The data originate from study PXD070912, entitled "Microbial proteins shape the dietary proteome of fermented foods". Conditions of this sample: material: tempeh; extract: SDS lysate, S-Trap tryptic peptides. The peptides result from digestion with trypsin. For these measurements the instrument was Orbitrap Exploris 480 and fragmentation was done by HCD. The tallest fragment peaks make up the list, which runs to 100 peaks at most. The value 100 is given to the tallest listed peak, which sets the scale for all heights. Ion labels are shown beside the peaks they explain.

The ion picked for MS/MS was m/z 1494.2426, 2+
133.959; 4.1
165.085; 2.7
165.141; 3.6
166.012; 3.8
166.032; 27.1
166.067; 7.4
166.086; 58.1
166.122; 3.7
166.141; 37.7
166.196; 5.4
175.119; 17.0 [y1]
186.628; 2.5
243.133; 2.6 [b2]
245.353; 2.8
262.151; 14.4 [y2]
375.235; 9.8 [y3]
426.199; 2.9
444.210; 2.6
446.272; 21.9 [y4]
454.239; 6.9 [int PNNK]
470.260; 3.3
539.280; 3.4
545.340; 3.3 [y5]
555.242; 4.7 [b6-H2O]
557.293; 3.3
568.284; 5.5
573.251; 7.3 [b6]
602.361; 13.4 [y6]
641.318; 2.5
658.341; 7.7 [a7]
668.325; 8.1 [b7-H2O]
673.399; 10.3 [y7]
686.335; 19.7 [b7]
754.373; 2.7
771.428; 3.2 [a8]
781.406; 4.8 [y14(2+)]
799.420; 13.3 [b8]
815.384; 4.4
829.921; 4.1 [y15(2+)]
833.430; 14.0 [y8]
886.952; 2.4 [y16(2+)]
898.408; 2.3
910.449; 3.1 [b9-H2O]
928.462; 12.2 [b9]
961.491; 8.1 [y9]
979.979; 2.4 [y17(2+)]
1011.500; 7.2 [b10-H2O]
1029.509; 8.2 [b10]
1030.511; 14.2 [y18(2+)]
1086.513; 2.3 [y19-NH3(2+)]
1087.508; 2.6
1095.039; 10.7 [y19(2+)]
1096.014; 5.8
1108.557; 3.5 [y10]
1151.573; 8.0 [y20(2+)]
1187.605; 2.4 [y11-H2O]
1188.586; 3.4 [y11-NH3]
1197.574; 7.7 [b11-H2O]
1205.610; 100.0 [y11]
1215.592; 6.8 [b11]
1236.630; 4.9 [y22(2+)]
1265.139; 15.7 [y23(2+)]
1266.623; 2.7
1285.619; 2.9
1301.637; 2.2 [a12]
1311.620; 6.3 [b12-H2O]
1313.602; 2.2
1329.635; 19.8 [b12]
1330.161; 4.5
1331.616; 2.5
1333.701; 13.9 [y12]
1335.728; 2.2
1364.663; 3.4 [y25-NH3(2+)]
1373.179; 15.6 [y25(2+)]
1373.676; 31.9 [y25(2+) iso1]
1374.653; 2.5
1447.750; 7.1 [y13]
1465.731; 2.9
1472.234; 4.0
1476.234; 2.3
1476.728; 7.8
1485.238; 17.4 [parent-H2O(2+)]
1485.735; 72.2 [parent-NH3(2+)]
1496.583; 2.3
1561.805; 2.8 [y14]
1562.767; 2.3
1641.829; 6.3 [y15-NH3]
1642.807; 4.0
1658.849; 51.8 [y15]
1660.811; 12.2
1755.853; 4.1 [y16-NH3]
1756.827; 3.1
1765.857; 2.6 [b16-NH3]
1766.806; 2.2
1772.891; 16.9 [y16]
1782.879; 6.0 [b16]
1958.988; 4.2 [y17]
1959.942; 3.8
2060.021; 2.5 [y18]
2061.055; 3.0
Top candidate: IESEGGLIETWNPNNKPFQC(cam)AGVALSR [firm]
PTMs: carbamidomethylation on C20 | Calculated mass: 2986.4607 Da | Precursor mass error: +3.3 ppm | Explained intensity: 72% | Stretches of unproven order: I1-E2, S3-E4